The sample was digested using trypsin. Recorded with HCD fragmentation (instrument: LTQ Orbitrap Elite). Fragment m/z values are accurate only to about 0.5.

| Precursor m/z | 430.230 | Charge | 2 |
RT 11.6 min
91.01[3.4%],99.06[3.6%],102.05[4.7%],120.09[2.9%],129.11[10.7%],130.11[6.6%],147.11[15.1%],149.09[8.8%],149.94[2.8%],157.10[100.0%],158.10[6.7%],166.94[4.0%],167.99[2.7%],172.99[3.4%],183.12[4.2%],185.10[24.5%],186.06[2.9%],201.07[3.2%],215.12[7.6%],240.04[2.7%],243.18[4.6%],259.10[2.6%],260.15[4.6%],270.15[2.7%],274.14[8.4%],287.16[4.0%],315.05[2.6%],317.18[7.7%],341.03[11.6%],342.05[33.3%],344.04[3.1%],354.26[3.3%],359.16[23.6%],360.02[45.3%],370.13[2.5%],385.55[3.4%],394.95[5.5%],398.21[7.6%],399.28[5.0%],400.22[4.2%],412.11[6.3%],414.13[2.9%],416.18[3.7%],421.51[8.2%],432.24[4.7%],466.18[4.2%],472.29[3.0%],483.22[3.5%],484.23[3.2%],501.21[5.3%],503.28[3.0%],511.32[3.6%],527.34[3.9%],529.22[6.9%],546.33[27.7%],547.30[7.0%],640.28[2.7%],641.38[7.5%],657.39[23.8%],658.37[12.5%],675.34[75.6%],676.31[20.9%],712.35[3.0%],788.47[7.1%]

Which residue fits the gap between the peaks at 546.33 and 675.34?
The match is glutamate (E): gap 129.01, residue mass 129.04.

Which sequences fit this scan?
ALEDNGIK
Confidence in the match: very strong, 98%

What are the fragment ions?
147.11	y1 +K
260.15	y2 +I
317.18	y3 +G
546.33	y5 +DN
274.14	y5^2
675.34	y6 +E
788.47	y7 +L
185.10	b2 +AL
129.11	y1-H2O
243.18	y2-NH3
529.22	y5-NH3
657.39	y6-H2O
157.10	a2
421.51	precursor-H2O^2
547.30	y5 13C
658.37	y6-H2O 13C
676.31	y6 13C